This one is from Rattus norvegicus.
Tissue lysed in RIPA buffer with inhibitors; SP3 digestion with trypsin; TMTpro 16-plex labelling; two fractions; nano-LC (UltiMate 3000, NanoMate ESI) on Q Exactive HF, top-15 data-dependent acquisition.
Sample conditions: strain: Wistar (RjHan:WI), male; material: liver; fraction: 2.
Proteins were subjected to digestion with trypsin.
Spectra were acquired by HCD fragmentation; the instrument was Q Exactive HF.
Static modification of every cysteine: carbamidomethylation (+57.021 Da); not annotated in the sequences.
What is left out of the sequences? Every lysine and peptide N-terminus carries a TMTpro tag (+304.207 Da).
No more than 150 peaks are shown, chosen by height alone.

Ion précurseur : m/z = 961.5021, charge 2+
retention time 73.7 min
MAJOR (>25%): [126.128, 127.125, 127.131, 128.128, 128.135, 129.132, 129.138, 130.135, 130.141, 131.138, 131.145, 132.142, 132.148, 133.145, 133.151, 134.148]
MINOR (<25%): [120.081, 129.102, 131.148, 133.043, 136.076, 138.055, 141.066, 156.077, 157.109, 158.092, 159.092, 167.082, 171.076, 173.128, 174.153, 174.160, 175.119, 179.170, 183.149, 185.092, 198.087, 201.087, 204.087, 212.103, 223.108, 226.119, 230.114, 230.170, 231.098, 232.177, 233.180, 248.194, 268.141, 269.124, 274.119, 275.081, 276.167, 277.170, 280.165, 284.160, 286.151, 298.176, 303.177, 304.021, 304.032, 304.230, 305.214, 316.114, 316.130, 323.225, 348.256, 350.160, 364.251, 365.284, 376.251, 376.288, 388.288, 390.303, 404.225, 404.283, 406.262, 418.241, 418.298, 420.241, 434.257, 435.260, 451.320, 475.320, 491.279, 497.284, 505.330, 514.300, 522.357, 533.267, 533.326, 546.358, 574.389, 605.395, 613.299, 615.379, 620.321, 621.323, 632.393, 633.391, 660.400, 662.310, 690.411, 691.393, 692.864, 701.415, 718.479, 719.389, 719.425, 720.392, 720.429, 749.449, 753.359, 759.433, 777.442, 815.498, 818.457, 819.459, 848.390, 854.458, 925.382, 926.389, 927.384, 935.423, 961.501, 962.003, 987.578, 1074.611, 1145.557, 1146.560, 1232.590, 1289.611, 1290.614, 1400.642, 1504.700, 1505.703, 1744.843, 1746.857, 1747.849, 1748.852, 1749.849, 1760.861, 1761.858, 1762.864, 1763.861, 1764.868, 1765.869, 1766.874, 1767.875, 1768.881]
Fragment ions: 175.119 is y1, 303.177 is y2, 404.225 is y3, 533.267 is y4, 662.310 is y5, 848.390 is y6, 935.423 is y7, 1145.557 is y9, 1232.590 is y10, 1289.611 is y11, 1504.700 is y13, 418.298 is b1, 505.330 is b2, 633.391 is b3, 690.411 is b4, 777.442 is b5, 987.578 is b7, 1074.611 is b8, 157.109 is y1-H2O, 158.092 is y1-NH3, 286.151 is y2-NH3, 1400.642 is y12-NH3, 615.379 is b3-H2O, 759.433 is b5-H2O, 390.303 is a1, 605.395 is a3, 749.449 is a5, 961.501 is precursor++, 280.165 is internal SPL-H2O, 298.176 is internal SPL, 613.299 is internal PLSWE, 159.092 is imm. W, 305.214 is cleaved tag, 126.128 is reporter, 127.125 is reporter, 127.131 is reporter, 128.128 is reporter, 128.135 is reporter, 129.132 is reporter, 129.138 is reporter, 130.135 is reporter, 130.141 is reporter, 131.138 is reporter, 131.145 is reporter, 131.148 is reporter, 132.142 is reporter, 132.148 is reporter, 133.145 is reporter, 133.151 is reporter, 134.148 is reporter, 962.003 is precursor++ M+1, 1146.560 is y9 M+1, 1290.614 is y11 M+1, 1505.703 is y13 M+1
Proposed sequence: LSQGSPLSWEETQR 0.99
Chemical formula: C77[13C]7H133N21[15N]2O28; Theoretical neutral mass: 1920.9866 Da; Error: +1.6 ppm; Protein: Glutamate--cysteine ligase catalytic subunit (Gclc, P19468); Taxon: Rattus norvegicus; Order taken from the database: P6-L7